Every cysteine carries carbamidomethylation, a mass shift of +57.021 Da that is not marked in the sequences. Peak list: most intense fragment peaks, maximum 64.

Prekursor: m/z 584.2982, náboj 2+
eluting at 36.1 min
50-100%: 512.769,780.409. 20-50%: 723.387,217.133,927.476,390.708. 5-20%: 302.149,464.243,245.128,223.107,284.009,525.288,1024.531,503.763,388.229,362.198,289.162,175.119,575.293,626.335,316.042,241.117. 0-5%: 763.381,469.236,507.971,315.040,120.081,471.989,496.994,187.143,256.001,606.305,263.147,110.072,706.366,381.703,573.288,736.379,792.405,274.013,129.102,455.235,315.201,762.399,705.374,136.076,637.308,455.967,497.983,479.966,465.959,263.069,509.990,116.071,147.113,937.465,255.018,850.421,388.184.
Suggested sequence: (+42.01)-TPFGPTHVNR
Conf.: 0.99
Modifications: acetylation on the N-terminus
Monoisotopic mass: 1166.5833 Da
Share of listed intensity explained: 86%
Protein: Radial spoke head protein 9 homolog (RSPH9, Q9H1X1)
Species: Homo sapiens
Observed mass: 1166.582 Da
Order not fixed by the main ion series: none
Assigned peaks: 175.12: y1; 289.16: y2; 388.23: y3; 525.29: y4; 626.34: y5; 723.39: y6; 362.20: y6 2+; 780.41: y7; 390.71: y7 2+; 927.48: y8; 464.24: y8 2+; 1024.53: y9; 512.77: y9 2+; 241.12: b2; 388.18: b3; 705.37: y6-H2O; 706.37: y6-NH3; 762.40: y7-H2O; 763.38: y7-NH3; 381.70: y7-H2O 2+; 455.24: y8-H2O 2+; 503.76: y9-H2O 2+; 223.11: b2-H2O; 116.07: a1; 575.29: parent-H2O 2+; 217.13: internal-PF-CO; 245.13: internal-PF; 302.15: internal-PFG; 637.31: internal-PFGPTH; 110.07: imm. H; 120.08: imm. F

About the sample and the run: This sample is of Homo sapiens origin. The peptides come from proteins digested with trypsin. Fragmentation | HCD.